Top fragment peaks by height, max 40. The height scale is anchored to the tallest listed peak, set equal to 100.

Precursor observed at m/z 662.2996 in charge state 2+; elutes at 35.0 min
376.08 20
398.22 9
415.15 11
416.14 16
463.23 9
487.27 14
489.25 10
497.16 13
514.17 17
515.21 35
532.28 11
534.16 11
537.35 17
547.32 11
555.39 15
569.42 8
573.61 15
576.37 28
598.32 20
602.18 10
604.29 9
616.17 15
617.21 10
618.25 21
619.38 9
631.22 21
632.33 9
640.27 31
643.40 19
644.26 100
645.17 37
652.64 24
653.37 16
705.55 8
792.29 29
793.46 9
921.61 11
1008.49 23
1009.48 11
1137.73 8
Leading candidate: VSESESESIDNK [near certain]
Modified residues: none | Precursor mass error: +0.7 ppm | Share of listed intensity explained: 29% | Cleavages seen: 8 of 11 | Protein's organism: Myxococcus xanthus | Order taken from the database: V1-S2, D10-K12
Annotation:
y3: 376.08
y4: 489.25
y5: 576.37
y6: 705.55
y7: 792.29
y8: 921.61
y9: 1008.49
y10: 1137.73
y10^2: 569.42
b5: 532.28
b5-H2O: 514.17
precursor-H2O^2: 653.37
y7+i: 793.46
y9+i: 1009.48

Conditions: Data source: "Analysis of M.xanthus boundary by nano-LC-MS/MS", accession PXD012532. The analysed material came from Myxococcus xanthus DK 1622. Colony cells at interaction zone scraped from CTT agar, sonicated in PBS, reduced/alkylated, filter desalted, trypsin in-solution digest, ZipTip C18; nano-LC C18 (Reprosil) 120 min gradient, LTQ Orbitrap Velos Pro, DDA top10 CID. Experimental condition: strain: DK1622; material: colony cells from interaction zone; medium: CTT agar (1.5%); pairing: wild type with wild type (non-boundary); genotype: wild type. The protease used was trypsin. Instrument = LTQ Orbitrap Velos; fragmentation = CID. Fragment m/z values are accurate only to about 0.5.